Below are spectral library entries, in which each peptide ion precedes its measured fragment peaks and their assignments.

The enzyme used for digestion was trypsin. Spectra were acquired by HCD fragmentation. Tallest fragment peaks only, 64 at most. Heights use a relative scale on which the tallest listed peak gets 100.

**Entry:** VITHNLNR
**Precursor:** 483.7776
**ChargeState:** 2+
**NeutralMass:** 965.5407
Product m/z,Relative intensity,ion
83.820,3,
83.824,2,
84.080,4,
86.096,25,L/I immonium
98.357,3,
102.679,3,
110.070,9,H immonium
114.009,2,
129.102,8,
141.592,2,
147.113,6,
157.133,24,
175.118,11,y1
185.128,6,
185.164,63,a2
195.087,4,
201.122,2,
211.118,3,int(TH-CO)
213.159,22,b2
218.150,4,
222.087,4,
239.113,13,int(TH)
289.161,3,y2
327.177,57,y5 2+
332.661,4,
353.157,5,int(THN)
368.701,5,
369.191,6,y6-NH3 2+
377.701,65,y6 2+
402.245,9,y3
413.206,3,
425.235,5,y7-H2O 2+
431.191,3,
434.241,21,y7 2+
451.267,3,b4
466.254,4,
474.243,3,
474.770,9,prec-H2O 2+
499.263,5,y4-NH3
516.288,46,y4
522.230,3,
579.267,2,
580.282,3,
651.275,3,
652.274,4,
653.346,29,y5
682.390,3,
710.388,3,
716.323,9,
717.322,11,
736.392,6,
737.377,5,
754.277,2,
754.395,100,y6
754.549,4,
780.319,7,
781.324,12,
867.474,6,y7
Chance of being right: 99%

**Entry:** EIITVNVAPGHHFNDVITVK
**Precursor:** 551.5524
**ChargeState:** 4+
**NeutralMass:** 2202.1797
Product m/z,Relative intensity,ion
110.070,4,H immonium
120.079,6,F immonium
129.066,5,
129.101,10,y1-H2O
130.085,5,y1-NH3
144.478,4,
147.113,14,y1
155.080,12,int(PG)
173.128,29,int(TV-CO)
178.256,14,
197.129,23,
199.182,6,
201.124,15,int(TV)
214.116,14,int(VN)
215.138,44,a2
225.125,9,b2-H2O
243.134,11,b2
252.134,7,
292.136,6,
315.167,11,int(TVN)
339.201,8,
347.226,8,y3
431.091,6,
439.262,12,b4-H2O
455.245,11,y12 3+
513.291,17,
515.226,8,
520.310,7,
534.259,8,
538.314,9,b5-H2O
542.808,33,
543.295,11,
605.323,14,y10 2+
670.380,10,b6
673.361,11,y12-H2O 2+
682.360,100,y12 2+
717.882,34,y13 2+
718.378,36,y13 2+ 13C
767.404,11,y14 2+
824.441,28,y15 2+
824.933,32,
874.504,14,
902.546,27,
903.527,10,
924.517,11,
935.510,11,y8
1072.578,11,y9
1364.745,8,
1420.216,7,
Chance of being right: 99%

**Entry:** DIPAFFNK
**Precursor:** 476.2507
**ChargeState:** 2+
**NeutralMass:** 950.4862
Product m/z,Relative intensity,ion
84.337,4,
86.096,19,L/I immonium
95.677,5,
120.080,10,F immonium
129.101,13,y1-H2O
141.100,13,int(PA-CO)
147.112,11,y1
156.102,4,
162.090,18,
169.096,12,int(PA)
175.117,8,
178.265,15,
183.113,5,
189.101,8,
201.123,100,a2
208.307,5,
213.156,6,
229.119,7,b2
261.154,13,y2
316.165,15,int(PAF)
318.145,6,
362.195,63,y6 2+
408.223,7,y3
534.316,6,
555.291,24,y4
569.376,18,
626.333,29,y5
633.367,10,
697.446,6,
723.381,44,y6
932.314,5,
Chance of being right: 99%

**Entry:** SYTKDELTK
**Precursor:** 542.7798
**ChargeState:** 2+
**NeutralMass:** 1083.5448
Product m/z,Relative intensity,ion
84.044,18,E-H2O immonium
84.080,29,K-NH3 immonium
86.096,15,L/I immonium
129.102,58,y1-H2O
130.086,20,y1-NH3
140.026,13,
147.112,64,y1
157.133,15,
159.113,36,
167.192,16,
178.255,26,
187.107,42,
203.102,30,
213.086,16,
223.107,100,a2
231.096,31,
248.159,23,y2
251.102,34,b2
256.095,18,
260.196,46,
270.143,18,
274.103,33,
306.051,14,
381.177,15,
412.795,15,
417.733,29,y7 2+
440.705,28,
457.751,22,
468.207,18,
475.220,19,
486.259,42,
506.225,38,
524.232,24,
533.774,32,prec-H2O 2+
534.769,34,
555.246,51,
563.301,49,
604.333,19,
605.315,24,y5
668.328,94,
680.835,15,
700.362,63,
733.399,52,y6
797.373,39,
816.428,22,y7-H2O
827.358,31,
834.444,93,y7
898.414,52,
921.445,29,
940.433,19,
985.440,34,
Chance of being right: 99%